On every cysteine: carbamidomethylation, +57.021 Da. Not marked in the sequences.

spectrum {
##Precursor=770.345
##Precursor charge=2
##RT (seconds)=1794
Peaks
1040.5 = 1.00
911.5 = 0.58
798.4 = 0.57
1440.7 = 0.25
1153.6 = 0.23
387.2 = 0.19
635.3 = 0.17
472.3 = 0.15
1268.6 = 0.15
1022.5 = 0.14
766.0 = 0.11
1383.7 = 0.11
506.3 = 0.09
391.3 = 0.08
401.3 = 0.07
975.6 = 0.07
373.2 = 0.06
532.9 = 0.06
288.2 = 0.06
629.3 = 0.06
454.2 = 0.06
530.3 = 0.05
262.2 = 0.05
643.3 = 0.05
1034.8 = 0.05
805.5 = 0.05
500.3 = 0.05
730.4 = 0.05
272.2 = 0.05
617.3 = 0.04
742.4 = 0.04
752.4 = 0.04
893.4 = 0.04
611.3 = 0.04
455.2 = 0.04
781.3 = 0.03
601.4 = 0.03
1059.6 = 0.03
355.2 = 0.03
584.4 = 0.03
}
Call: unassigned
Neutral mass: 1538.675 Da

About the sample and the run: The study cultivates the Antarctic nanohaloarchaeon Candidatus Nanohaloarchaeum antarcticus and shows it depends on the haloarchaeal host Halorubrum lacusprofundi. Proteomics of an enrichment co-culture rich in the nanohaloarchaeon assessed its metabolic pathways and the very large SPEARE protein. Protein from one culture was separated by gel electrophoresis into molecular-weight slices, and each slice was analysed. Experimental condition: run type: fraction series; organism: Candidatus Nanohaloarchaeum antarcticus with Halorubrum lacusprofundi (enrichment co-culture); material: cells (whole cell protein extract); extract: SDS-PAGE gel slice, in-gel trypsin digest; fraction: gel slice 95-175 kDa. The protease here was trypsin. The measurements were made on Orbitrap Fusion Lumos. Fragments were measured at unit resolution, so match them within 0.5 m/z.